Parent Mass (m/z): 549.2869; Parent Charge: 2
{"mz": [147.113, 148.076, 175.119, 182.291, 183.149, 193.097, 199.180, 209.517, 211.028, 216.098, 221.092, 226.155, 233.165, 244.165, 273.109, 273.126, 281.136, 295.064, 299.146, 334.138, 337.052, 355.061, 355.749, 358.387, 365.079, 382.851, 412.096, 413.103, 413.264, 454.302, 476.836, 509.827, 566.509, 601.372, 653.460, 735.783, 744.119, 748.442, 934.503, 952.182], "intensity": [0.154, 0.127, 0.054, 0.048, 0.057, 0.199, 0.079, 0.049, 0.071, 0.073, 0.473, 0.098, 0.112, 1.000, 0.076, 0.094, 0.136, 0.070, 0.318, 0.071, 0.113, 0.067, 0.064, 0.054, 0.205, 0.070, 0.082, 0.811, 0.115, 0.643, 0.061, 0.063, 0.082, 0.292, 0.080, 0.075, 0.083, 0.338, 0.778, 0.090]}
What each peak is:
244.17	y2
934.50	y8
454.30	y4
221.09	b2
748.44	y6
601.37	y5
193.10	a2
147.11	y1
226.16	y2-H2O
334.14	int GEF
Proposed peptides:
1. YGEFFPLPK (99%)
Chemical formula: C56H76N10O13
Precursor error: -0.1 ppm
Explained intensity: 54%
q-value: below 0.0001
Species: Mus musculus
Measured neutral mass: 1096.559 Da

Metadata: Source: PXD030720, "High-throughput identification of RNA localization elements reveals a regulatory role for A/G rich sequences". The sample analysed here came from Mus musculus. The enzyme used for digestion was trypsin. Mass spectrometer used: Q Exactive HF. Note that fragments of known charge are reported as if singly charged.